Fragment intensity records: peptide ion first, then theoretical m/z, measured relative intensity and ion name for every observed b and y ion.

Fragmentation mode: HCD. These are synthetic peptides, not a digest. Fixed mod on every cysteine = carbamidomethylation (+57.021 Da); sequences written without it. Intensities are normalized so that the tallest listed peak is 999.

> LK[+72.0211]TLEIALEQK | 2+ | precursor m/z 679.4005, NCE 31
mz:147.113 ab:408 "y1"
mz:275.171 ab:131 "y2"
mz:314.207 ab:999 "b2"
mz:404.214 ab:222 "y3"
mz:415.255 ab:204 "b3"
mz:472.277 ab:22 "y8^2"
mz:517.298 ab:255 "y4"
mz:588.335 ab:332 "y5"
mz:622.858 ab:11 "y10^2"
mz:657.382 ab:105 "b5"
mz:701.419 ab:244 "y6"
mz:830.462 ab:239 "y7"
mz:943.546 ab:315 "y8"
mz:1044.594 ab:986 "y9"

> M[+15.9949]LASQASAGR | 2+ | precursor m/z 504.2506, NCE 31
mz:175.119 ab:77 "y1"
mz:232.140 ab:58 "y2"
mz:261.127 ab:485 "b2"
mz:295.156 ab:7 "y6^2"
mz:303.178 ab:81 "y3"
mz:332.164 ab:308 "b3"
mz:338.672 ab:19 "y7^2"
mz:390.210 ab:188 "y4"
mz:419.196 ab:36 "b4"
mz:461.247 ab:243 "y5"
mz:547.254 ab:1 "b5"
mz:589.305 ab:184 "y6"
mz:618.292 ab:16 "b6"
mz:676.337 ab:745 "y7"
mz:747.374 ab:999 "y8"
mz:776.361 ab:2 "b8"
mz:833.382 ab:1 "b9"
mz:860.458 ab:117 "y9"

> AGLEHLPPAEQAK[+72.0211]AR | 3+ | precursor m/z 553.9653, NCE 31
mz:129.066 ab:126 "b2"
mz:175.119 ab:940 "y1"
mz:242.150 ab:83 "b3"
mz:246.156 ab:999 "y2"
mz:259.158 ab:305 "y4^2"
mz:311.171 ab:224 "b6^2"
mz:323.188 ab:168 "y5^2"
mz:359.698 ab:165 "b7^2"
mz:371.193 ab:89 "b4"
mz:408.224 ab:144 "b8^2"
mz:446.272 ab:427 "y3"
mz:471.754 ab:74 "y8^2"
mz:508.251 ab:283 "b5"
mz:517.309 ab:839 "y4"
mz:520.280 ab:152 "y9^2"
mz:621.336 ab:726 "b6"
mz:645.368 ab:495 "y5"
mz:718.388 ab:391 "b7"
mz:774.410 ab:696 "y6"
mz:815.441 ab:22 "b8"
mz:845.448 ab:130 "y7"
mz:886.478 ab:163 "b9"
mz:942.500 ab:89 "y8"
mz:1015.521 ab:63 "b10"
mz:1039.553 ab:13 "y9"
mz:1214.616 ab:52 "b12"

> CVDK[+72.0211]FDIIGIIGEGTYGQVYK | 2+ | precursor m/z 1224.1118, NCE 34
mz:147.113 ab:675 "y1"
mz:594.325 ab:507 "y5"
mz:858.436 ab:393 "y7"
mz:915.457 ab:372 "y8"
mz:1101.521 ab:657 "y10"
mz:1384.711 ab:999 "y13"

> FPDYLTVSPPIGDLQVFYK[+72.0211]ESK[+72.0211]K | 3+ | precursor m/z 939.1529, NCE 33
mz:147.113 ab:305 "y1"
mz:245.128 ab:79 "b2"
mz:347.229 ab:310 "y2"
mz:360.155 ab:111 "b3"
mz:434.261 ab:442 "y3"
mz:463.745 ab:66 "y6^2"
mz:523.219 ab:94 "b4"
mz:537.279 ab:47 "y7^2"
mz:563.304 ab:414 "y4"
mz:636.303 ab:144 "b5"
mz:737.350 ab:133 "b6"
mz:763.420 ab:587 "y5"
mz:836.419 ab:218 "b7"
mz:923.451 ab:240 "b8"
mz:926.483 ab:615 "y6"
mz:947.004 ab:98 "y15^2"
mz:1073.551 ab:999 "y7"
mz:1172.620 ab:467 "y8"
mz:1230.641 ab:78 "b11"
mz:1287.662 ab:49 "b12"
mz:1300.678 ab:156 "y9"
mz:1402.689 ab:151 "b13"
mz:1528.789 ab:49 "y11"
mz:1585.811 ab:64 "y12"

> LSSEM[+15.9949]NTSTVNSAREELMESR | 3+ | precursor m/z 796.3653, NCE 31
mz:175.119 ab:331 "y1"
mz:201.123 ab:276 "b2"
mz:262.151 ab:207 "y2"
mz:288.155 ab:90 "b3"
mz:417.198 ab:120 "b4"
mz:522.234 ab:23 "y4"
mz:525.256 ab:67 "y8^2"
mz:560.774 ab:117 "y9^2"
mz:564.233 ab:24 "b5"
mz:604.290 ab:161 "y10^2"
mz:635.318 ab:39 "y5"
mz:661.312 ab:220 "y11^2"
mz:710.846 ab:50 "y12^2"
mz:761.370 ab:163 "y13^2"
mz:764.361 ab:80 "y6"
mz:804.886 ab:999 "y14^2"
mz:855.410 ab:242 "y15^2"
mz:912.431 ab:629 "y16^2"
mz:985.949 ab:188 "y17^2"
mz:1049.504 ab:5 "y8"
mz:1050.470 ab:130 "y18^2"
mz:1063.472 ab:54 "b19^2"
mz:1093.986 ab:316 "y19^2"
mz:1106.989 ab:32 "b20^2"
mz:1137.502 ab:138 "y20^2"